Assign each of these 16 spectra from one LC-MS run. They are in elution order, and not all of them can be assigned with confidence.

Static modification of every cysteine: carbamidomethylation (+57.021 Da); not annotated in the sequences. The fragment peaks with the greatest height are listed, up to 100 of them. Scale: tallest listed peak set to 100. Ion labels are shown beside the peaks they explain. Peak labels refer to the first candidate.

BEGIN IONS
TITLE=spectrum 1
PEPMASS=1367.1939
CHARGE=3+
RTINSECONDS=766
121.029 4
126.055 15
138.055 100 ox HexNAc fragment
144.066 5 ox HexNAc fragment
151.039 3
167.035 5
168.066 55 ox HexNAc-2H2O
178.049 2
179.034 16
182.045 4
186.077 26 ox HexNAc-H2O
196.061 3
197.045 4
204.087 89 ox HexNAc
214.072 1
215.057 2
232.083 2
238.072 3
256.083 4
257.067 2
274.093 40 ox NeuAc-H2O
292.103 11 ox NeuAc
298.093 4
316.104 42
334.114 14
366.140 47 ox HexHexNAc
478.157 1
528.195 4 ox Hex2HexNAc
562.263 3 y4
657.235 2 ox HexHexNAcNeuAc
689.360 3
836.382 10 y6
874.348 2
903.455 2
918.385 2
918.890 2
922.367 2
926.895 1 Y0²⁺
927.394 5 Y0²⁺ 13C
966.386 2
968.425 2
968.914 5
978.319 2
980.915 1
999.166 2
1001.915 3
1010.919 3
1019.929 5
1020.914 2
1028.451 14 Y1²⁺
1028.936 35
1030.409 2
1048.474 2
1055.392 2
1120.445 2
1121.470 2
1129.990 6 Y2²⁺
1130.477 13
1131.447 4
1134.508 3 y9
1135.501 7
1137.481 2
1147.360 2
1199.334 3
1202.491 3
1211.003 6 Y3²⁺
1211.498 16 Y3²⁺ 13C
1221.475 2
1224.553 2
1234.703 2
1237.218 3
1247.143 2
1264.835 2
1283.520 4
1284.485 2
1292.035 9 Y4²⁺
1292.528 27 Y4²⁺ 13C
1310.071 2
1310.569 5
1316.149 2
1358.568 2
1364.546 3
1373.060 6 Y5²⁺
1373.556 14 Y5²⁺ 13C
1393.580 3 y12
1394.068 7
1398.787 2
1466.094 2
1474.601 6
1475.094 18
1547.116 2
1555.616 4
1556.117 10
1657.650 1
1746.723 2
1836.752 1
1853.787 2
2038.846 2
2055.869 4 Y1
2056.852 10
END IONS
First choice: AHN[Glycan:HexNAc5Hex4NeuAc2]HSGDSPNHHHDYK with an M+1 precursor 90%
Modified residues: an N-glycan of composition HexNAc5Hex4NeuAc2 on N3
Bond coverage: 4 of 15
Protein: Cystatin fetuin-B-type domain-containing protein (A0A8P4G3X5)

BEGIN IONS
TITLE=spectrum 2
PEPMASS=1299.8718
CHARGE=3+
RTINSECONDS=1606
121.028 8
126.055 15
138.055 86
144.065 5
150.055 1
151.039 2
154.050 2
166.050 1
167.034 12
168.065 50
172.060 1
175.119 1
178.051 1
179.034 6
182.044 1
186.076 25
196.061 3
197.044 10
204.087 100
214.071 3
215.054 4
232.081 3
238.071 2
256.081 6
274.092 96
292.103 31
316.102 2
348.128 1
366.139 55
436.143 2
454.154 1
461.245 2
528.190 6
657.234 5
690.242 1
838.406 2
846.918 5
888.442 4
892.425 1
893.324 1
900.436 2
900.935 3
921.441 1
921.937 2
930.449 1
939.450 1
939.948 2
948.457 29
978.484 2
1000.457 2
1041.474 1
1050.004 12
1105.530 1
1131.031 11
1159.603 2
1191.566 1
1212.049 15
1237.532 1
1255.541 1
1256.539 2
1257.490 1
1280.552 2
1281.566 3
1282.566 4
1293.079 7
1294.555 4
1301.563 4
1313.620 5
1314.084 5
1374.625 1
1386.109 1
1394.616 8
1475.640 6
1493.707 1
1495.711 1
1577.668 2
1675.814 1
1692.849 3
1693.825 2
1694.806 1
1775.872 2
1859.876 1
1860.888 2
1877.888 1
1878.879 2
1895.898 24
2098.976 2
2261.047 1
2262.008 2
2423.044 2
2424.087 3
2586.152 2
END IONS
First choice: no peptide assigned

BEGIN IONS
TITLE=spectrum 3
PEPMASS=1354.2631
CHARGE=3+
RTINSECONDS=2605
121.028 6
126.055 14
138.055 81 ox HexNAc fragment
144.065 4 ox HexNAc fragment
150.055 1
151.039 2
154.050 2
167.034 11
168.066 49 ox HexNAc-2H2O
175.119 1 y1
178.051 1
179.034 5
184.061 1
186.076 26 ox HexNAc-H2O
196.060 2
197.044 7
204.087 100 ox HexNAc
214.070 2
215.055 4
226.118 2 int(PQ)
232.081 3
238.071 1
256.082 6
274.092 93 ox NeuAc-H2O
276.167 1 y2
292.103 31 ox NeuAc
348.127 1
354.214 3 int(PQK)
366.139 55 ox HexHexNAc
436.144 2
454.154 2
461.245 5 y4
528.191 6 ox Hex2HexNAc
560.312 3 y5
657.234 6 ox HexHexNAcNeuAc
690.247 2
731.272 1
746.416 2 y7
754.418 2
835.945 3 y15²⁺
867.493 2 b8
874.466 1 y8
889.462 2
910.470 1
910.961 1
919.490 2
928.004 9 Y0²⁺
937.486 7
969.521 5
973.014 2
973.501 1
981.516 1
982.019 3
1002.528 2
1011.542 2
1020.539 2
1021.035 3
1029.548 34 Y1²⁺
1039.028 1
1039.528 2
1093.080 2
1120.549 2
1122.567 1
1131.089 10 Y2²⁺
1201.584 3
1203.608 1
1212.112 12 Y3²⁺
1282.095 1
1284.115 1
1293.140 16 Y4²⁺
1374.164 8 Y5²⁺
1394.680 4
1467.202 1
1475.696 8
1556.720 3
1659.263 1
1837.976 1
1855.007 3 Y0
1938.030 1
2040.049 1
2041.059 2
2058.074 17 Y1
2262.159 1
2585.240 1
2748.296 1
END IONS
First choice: LAPQKTDLN[Glycan:HexNAc4Hex5NeuAc2]QSVVGQTR with an M+1 precursor 90%
Modified residues: an N-glycan of composition HexNAc4Hex5NeuAc2 on N9
Bond coverage: 8 of 16

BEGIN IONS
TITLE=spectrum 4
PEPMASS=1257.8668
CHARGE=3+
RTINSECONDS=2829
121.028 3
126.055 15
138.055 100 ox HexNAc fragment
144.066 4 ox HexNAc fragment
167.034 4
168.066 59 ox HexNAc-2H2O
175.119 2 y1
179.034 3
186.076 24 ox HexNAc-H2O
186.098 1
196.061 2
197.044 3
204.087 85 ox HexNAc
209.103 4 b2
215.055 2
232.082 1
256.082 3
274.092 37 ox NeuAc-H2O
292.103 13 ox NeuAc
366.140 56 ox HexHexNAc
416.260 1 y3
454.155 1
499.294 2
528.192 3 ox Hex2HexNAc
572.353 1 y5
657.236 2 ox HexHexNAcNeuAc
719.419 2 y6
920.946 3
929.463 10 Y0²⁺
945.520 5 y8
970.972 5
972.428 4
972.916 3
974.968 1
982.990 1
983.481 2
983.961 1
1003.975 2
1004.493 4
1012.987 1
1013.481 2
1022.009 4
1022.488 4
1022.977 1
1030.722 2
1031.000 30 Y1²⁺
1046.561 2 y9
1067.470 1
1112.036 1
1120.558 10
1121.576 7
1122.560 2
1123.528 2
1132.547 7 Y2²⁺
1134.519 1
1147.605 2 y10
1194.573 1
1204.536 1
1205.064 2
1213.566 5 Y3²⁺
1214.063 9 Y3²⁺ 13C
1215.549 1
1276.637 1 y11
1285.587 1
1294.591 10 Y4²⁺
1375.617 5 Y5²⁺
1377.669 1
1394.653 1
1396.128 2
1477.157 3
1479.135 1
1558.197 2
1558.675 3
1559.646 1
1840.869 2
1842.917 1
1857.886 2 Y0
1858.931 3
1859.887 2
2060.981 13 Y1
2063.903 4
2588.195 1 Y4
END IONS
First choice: HAAN[Glycan:HexNAc4Hex5NeuAc1]STETTPEFGVLQR 90%
Modified residues: an N-glycan of composition HexNAc4Hex5NeuAc1 on N4
Bond coverage: 9 of 16
Protein: B30.2/SPRY domain-containing protein (si:ch211-14a17.10, A0A8P4GA14)

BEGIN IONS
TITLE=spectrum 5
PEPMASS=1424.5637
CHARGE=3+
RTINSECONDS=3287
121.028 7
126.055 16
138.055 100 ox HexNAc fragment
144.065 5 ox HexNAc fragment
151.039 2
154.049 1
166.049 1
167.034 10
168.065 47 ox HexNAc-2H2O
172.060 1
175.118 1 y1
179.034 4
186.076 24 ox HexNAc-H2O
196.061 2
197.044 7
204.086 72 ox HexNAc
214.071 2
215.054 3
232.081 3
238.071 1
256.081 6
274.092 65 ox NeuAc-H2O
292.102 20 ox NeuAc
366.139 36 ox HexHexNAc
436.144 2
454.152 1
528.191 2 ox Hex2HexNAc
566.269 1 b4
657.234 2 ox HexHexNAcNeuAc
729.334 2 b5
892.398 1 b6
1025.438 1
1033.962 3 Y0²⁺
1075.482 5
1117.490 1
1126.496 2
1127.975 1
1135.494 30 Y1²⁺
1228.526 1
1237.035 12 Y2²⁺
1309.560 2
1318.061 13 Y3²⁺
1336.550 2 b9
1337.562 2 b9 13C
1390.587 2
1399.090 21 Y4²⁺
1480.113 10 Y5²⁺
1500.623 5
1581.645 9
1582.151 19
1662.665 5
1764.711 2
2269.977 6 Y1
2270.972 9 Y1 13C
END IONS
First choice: WLEHYYCFHGHN[Glycan:HexNAc4Hex5NeuAc2]FTR 90%
Modified residues: an N-glycan of composition HexNAc4Hex5NeuAc2 on N12
Bond coverage: 5 of 14

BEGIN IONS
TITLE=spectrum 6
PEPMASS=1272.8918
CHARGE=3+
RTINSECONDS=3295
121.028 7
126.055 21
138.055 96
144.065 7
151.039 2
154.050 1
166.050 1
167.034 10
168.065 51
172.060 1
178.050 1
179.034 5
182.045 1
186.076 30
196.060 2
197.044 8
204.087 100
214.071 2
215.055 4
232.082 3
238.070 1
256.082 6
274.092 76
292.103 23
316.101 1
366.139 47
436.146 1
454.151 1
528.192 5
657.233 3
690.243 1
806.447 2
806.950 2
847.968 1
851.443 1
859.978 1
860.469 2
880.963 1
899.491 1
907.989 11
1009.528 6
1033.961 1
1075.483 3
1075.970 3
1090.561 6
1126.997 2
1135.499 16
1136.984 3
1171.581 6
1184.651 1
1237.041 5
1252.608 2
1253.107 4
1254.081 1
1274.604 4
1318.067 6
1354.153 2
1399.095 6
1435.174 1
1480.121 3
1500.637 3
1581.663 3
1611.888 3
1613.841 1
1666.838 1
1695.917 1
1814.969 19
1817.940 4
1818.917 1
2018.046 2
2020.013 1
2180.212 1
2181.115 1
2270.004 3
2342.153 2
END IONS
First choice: unassigned

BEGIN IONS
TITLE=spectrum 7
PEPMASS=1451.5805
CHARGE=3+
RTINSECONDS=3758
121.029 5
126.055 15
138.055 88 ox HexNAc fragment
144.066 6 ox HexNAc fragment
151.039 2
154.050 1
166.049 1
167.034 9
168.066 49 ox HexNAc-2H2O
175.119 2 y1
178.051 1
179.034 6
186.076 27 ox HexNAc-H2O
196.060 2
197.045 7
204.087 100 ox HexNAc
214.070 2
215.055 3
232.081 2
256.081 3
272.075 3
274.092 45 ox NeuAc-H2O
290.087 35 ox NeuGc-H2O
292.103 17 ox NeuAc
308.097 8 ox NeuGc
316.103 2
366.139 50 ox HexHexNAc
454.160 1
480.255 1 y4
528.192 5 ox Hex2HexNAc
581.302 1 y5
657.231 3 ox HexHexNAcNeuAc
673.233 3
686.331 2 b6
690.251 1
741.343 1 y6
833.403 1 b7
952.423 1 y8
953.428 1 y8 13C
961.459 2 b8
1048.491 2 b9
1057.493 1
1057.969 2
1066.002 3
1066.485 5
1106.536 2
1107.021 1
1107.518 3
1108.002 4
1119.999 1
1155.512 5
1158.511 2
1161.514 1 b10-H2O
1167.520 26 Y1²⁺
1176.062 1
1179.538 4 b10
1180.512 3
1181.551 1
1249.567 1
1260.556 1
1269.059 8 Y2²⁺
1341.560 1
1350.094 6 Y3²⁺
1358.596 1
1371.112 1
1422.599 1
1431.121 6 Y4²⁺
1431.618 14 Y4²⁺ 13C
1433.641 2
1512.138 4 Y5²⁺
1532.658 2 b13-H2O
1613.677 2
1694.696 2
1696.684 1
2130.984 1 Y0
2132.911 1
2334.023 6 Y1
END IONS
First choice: AVEEKEFQSMPN[Glycan:HexNAc4Hex5NeuAc1NeuGc1]CTSAFR with an M+1 precursor 90%
Modified residues: an N-glycan of composition HexNAc4Hex5NeuAc1NeuGc1 on N12
Bond coverage: 9 of 17

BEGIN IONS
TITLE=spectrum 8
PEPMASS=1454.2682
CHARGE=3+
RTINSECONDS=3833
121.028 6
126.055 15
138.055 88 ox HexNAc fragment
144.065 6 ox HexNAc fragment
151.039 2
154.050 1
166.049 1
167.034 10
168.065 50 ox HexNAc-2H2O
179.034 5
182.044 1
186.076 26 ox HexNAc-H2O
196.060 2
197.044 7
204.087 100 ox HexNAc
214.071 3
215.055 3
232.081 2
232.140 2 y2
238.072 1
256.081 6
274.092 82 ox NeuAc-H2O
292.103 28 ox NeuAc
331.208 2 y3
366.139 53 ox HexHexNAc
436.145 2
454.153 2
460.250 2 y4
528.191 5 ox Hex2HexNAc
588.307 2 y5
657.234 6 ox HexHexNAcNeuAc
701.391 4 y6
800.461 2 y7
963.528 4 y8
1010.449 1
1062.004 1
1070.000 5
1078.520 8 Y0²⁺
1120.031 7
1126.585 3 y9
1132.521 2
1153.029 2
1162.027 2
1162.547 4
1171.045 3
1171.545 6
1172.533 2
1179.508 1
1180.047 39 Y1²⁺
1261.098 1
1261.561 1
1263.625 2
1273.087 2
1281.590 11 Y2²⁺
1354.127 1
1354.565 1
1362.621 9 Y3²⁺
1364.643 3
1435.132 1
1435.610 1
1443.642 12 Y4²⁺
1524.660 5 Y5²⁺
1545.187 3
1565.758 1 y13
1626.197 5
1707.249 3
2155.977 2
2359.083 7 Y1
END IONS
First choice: FNQN[Glycan:HexNAc4Hex5NeuAc2]SSNTHYYVLQEVGR 90%
Modified residues: an N-glycan of composition HexNAc4Hex5NeuAc2 on N4
Bond coverage: 9 of 17
Protein: Cystatin fetuin-A-type domain-containing protein (ahsg1, A0A8P4FWC9)

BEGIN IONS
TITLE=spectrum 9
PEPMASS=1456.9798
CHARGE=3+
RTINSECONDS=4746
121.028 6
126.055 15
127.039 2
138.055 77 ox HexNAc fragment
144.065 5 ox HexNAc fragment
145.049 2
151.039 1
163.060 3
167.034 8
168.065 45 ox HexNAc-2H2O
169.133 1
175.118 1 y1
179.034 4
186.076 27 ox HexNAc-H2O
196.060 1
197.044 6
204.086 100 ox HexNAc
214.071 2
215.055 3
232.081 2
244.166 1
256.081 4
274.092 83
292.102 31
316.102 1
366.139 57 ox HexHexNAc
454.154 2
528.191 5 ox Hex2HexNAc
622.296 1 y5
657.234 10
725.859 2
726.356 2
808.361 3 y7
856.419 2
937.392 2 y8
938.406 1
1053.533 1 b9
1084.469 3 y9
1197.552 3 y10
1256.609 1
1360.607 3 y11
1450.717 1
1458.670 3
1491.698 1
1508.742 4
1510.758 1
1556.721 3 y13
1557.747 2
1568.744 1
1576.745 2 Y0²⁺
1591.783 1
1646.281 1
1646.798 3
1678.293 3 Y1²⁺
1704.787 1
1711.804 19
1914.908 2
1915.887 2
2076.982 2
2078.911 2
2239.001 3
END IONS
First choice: VKAVYYNNTPIADM[Oxidation]PVYLFEGESWSSR, glycosylated (about 1216 Da of glycan, composition uncertain) 90%

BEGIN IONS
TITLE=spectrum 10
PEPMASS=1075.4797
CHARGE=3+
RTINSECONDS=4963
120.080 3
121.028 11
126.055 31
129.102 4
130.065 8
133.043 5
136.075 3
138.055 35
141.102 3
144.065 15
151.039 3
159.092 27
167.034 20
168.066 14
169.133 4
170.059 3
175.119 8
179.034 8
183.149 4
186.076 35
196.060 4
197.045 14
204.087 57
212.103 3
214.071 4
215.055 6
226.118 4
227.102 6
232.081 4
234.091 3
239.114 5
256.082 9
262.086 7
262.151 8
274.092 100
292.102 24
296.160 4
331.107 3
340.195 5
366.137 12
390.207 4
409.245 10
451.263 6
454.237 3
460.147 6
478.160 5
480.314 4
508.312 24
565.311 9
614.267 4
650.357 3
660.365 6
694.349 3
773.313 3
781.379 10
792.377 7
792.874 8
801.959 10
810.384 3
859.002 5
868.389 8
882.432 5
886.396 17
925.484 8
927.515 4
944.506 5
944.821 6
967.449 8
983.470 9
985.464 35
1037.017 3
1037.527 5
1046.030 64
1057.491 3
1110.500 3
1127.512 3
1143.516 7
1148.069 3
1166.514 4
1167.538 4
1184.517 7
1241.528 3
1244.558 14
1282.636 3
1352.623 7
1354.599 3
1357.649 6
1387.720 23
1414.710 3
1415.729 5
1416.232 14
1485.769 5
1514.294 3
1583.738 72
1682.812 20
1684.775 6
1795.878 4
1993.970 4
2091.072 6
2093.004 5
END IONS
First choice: no confident match

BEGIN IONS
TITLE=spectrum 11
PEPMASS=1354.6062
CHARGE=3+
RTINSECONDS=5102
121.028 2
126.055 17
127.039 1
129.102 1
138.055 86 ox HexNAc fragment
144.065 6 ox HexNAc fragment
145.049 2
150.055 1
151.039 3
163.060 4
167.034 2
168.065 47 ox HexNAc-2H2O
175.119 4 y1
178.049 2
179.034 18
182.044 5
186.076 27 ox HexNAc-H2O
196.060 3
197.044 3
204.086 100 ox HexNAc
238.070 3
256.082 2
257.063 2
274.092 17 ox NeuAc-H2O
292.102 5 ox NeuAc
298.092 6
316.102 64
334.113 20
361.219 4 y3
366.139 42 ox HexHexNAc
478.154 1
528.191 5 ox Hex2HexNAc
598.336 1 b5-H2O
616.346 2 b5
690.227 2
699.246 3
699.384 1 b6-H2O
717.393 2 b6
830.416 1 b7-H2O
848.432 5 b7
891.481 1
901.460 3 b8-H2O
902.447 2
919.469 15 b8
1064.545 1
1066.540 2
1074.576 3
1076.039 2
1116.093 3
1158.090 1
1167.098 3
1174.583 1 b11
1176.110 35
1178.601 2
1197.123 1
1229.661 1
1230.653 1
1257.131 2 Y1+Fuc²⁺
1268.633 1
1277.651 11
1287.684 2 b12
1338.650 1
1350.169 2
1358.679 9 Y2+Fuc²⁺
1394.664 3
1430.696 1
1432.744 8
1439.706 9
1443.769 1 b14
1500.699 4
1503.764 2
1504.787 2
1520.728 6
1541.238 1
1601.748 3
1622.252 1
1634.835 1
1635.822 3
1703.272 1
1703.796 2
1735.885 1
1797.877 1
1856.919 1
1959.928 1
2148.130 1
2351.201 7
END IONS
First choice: KTLSWTMAPSALGVM[Oxidation]N[Glycan:HexNAc4Hex4Fuc1NeuAc1]VSVR 90%
Modified residues: oxidation on M15 and an N-glycan of composition HexNAc4Hex4Fuc1NeuAc1 on N16
Bond coverage: 9 of 19

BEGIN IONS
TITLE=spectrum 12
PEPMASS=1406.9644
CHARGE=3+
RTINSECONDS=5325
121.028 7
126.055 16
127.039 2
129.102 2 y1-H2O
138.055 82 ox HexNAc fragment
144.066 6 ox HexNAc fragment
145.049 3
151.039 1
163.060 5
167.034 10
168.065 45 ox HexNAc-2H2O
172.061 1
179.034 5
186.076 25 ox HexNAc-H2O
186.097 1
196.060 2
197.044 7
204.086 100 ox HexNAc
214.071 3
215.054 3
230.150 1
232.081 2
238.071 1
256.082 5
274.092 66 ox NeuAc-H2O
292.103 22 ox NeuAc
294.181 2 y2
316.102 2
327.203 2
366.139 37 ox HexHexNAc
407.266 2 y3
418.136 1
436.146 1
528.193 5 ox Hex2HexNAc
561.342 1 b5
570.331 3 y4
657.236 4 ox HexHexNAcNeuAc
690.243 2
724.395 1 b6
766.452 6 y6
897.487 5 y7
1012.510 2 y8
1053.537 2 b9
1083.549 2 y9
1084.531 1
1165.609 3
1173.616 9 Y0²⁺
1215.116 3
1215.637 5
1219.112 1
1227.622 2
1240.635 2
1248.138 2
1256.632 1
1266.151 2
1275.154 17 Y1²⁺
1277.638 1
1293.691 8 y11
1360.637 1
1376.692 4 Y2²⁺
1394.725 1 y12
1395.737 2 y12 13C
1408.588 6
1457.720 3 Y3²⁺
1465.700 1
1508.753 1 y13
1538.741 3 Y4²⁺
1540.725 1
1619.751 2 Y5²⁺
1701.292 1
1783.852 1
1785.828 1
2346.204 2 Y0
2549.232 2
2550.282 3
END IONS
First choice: VKAVYYN[Glycan:HexNAc3Hex6NeuAc1]NTPIADMPVYLFK 90%
Modified residues: an N-glycan of composition HexNAc3Hex6NeuAc1 on N7
Bond coverage: 12 of 19

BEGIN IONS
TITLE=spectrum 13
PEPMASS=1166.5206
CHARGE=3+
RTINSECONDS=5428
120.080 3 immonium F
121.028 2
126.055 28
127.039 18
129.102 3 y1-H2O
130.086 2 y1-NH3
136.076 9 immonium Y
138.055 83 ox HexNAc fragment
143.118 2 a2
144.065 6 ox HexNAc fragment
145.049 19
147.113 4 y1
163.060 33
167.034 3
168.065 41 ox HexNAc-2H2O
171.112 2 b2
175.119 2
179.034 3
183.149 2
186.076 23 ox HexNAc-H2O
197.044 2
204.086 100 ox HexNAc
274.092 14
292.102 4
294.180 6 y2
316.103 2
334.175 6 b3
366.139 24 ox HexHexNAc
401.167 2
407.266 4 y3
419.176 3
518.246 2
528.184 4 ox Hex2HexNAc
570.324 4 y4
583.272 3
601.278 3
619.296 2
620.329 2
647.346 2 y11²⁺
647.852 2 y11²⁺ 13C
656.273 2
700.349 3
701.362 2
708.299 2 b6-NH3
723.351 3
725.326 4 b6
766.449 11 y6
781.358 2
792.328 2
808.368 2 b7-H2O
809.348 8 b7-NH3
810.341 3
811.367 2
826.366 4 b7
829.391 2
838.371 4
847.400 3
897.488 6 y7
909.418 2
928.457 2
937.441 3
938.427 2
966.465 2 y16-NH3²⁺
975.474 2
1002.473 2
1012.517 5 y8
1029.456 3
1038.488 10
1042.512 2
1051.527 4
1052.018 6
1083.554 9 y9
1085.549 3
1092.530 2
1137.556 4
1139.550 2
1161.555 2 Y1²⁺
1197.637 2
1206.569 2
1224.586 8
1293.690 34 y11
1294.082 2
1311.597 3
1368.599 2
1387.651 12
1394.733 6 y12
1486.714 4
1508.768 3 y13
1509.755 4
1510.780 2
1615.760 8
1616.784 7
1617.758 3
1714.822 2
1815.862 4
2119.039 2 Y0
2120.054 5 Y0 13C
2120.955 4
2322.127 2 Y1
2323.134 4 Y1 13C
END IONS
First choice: AVYYNNTPIADMPVYLFK, glycosylated (about 1378 Da of glycan, composition uncertain) 90%

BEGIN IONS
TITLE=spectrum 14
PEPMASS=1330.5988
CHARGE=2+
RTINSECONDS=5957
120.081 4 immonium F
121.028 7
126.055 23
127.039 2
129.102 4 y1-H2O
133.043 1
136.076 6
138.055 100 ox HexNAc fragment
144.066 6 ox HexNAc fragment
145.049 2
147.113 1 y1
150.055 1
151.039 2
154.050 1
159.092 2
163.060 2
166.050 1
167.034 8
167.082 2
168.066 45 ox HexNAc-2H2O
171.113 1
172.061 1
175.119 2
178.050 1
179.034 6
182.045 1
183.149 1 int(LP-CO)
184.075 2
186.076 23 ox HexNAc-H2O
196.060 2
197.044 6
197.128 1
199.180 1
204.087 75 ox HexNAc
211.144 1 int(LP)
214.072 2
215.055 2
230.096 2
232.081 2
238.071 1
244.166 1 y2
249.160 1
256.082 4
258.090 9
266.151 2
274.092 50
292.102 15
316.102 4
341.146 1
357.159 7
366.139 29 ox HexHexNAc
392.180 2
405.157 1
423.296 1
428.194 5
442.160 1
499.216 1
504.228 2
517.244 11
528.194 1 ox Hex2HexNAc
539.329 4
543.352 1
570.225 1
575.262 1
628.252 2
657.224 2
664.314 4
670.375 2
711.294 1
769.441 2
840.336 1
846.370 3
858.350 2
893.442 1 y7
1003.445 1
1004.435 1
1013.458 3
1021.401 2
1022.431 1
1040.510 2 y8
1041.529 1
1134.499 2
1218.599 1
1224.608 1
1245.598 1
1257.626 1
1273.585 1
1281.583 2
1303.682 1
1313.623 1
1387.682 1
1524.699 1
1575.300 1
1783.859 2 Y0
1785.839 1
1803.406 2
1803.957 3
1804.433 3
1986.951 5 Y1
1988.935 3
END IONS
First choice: ANTSQEIFFEMELPK, glycosylated (about 876 Da of glycan, composition uncertain) 90%

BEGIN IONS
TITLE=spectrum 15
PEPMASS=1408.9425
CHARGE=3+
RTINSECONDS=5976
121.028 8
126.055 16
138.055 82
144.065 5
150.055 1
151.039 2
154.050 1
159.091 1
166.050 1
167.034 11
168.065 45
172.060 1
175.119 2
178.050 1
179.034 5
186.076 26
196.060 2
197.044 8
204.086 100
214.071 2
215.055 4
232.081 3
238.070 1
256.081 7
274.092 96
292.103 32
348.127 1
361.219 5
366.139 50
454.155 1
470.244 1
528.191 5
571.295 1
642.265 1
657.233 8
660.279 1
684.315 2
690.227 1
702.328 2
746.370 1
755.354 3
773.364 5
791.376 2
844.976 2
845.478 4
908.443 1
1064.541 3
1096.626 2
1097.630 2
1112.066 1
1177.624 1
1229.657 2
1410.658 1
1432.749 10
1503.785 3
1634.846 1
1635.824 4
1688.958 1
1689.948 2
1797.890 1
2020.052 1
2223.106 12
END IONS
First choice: no peptide assigned

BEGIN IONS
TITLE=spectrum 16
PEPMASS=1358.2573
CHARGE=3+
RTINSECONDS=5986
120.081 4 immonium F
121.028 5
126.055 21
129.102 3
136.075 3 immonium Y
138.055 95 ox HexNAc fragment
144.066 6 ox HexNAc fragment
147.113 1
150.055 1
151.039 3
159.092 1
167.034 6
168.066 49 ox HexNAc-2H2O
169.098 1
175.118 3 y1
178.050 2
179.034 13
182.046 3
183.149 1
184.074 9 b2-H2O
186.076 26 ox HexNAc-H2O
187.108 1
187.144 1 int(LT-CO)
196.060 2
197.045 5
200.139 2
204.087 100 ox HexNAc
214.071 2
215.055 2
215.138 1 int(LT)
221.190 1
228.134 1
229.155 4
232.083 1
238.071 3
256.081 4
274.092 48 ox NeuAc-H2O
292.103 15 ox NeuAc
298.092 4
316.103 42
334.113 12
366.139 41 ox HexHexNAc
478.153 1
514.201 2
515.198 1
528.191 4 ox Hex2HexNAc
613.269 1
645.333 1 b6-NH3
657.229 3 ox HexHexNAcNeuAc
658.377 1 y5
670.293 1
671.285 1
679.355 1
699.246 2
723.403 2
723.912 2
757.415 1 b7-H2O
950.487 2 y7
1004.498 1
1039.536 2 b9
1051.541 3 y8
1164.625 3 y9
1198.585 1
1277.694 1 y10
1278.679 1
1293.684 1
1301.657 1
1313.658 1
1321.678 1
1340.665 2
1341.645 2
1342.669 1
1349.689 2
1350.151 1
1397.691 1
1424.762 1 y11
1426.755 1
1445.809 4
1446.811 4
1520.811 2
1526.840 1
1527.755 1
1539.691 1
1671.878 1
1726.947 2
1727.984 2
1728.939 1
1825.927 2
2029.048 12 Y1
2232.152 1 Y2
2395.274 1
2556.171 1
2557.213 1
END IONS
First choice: SN[Glycan:HexNAc5Hex4NeuAc2]VTFILTYEELLQR with an M+1 precursor 90%
Modified residues: an N-glycan of composition HexNAc5Hex4NeuAc2 on N2
Bond coverage: 8 of 14

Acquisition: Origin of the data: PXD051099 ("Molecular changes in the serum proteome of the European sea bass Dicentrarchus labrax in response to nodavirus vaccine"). Species: Dicentrarchus labrax. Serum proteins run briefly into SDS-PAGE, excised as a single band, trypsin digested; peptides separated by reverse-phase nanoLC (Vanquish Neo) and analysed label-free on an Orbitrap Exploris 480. The sample: material: blood serum. The proteins underwent trypsin digestion. For these measurements the instrument was Orbitrap Exploris 480.